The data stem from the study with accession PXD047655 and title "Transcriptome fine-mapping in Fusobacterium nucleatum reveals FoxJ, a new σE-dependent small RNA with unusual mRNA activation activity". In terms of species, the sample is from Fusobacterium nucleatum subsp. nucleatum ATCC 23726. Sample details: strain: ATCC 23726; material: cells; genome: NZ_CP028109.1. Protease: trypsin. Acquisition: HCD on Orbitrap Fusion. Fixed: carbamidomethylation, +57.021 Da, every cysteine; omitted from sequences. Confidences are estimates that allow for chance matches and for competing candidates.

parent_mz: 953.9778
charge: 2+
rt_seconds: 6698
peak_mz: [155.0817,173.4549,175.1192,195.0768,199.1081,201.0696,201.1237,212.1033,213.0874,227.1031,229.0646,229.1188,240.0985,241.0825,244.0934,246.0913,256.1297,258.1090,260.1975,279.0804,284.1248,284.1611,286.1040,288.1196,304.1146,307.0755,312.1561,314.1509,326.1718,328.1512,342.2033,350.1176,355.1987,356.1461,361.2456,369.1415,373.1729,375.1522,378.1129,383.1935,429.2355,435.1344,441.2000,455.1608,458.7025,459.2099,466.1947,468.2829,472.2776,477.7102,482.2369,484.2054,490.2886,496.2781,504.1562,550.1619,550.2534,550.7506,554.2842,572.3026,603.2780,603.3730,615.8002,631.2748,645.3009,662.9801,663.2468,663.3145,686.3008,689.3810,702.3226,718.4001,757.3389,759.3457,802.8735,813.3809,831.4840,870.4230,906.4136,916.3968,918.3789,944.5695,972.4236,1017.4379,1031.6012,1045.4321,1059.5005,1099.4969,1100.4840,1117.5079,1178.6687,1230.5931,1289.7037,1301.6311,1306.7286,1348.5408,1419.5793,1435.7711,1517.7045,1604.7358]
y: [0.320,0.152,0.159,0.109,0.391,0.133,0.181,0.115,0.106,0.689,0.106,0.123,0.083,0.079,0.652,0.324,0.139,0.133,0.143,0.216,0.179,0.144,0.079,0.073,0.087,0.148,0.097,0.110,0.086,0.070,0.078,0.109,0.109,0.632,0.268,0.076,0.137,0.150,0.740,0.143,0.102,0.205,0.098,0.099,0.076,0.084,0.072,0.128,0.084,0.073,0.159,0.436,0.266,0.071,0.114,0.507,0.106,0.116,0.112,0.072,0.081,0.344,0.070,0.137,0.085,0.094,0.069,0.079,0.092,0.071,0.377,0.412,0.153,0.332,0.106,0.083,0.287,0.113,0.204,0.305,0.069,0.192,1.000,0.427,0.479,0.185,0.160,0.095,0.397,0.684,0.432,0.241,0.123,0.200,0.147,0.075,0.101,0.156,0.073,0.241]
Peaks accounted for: b2-NH3 = 229.0646, b2 = 246.0913, y2 = 260.1975, y3 = 361.2456, b4-NH3 = 455.1608, y4-H2O = 472.2776, y4 = 490.2886, y5 = 603.3730, y6 = 718.4001, y7 = 831.4840, y8 = 944.5695, y9 = 1031.6012, y10 = 1178.6687, y11-NH3 = 1289.7037, y11 = 1306.7286, y12 = 1435.7711
Putative peptide: MNPEEQFSLIDIETIK
Confidence: 0.99
Modifications: none
Elemental formula: C84H135N19O29S
Calculated mass: 1905.9394 Da
Precursor mass error: +0.9 ppm
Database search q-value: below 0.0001
Protein's organism: Fusobacterium nucleatum
Precursor neutral mass: 1905.941 Da
Order not fixed by the main ion series: M1-N2, P3-E4, I15-K16